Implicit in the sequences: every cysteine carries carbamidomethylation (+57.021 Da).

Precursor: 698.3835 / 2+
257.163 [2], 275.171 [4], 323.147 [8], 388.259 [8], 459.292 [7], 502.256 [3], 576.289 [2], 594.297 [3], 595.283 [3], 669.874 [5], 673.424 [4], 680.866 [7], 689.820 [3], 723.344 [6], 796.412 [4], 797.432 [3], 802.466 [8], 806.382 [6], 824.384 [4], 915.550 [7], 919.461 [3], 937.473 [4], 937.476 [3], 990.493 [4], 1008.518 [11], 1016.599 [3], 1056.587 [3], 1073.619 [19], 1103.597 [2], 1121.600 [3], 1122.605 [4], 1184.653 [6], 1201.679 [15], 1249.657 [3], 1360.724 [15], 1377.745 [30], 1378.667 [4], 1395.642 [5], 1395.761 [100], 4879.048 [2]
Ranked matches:
1. GHQGTIETLALQK (confident, 99%)
Calculated mass: 1394.7518 Da | Precursor error: +0.5 ppm | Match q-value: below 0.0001 | Neutral mass: 1394.752 Da | Stretches of unproven order: none
Fragment ions:
| m/z | ion |
|---|---|
| 1395.761 | prec |
| 1073.619 | y10 |
| 1201.679 | y11 |
| 1008.518 | b10 |
| 323.147 | b3 |
| 802.466 | y7 |
| 388.259 | y3 |
| 915.550 | y8 |
| 459.292 | y4 |
| 723.344 | b7 |
| 1184.653 | y11-17 |
| 806.382 | b8-18 |
| 669.874 | y12^2 |
| 990.493 | b10-18 |
| 937.473 | b9 |
| 673.424 | y6 |
| 824.384 | b8 |
| 275.171 | y2 |
| 1122.605 | b11 iso1 |
| 919.461 | b9-18 |
| 1121.600 | b11 |
| 1249.657 | b12 |
| 594.297 | b6 |
| 1016.599 | y9 |
| 1056.587 | y10-17 |
| 257.163 | y2-18 |
| 1103.597 | b11-18 |
| 576.289 | b6-18 |

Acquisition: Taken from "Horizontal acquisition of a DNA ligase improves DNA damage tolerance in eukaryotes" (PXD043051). Sample from Adineta vaga. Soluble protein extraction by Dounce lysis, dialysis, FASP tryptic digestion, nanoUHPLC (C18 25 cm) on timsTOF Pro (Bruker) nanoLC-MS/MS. Digestion: trypsin. Measured on timsTOF Pro.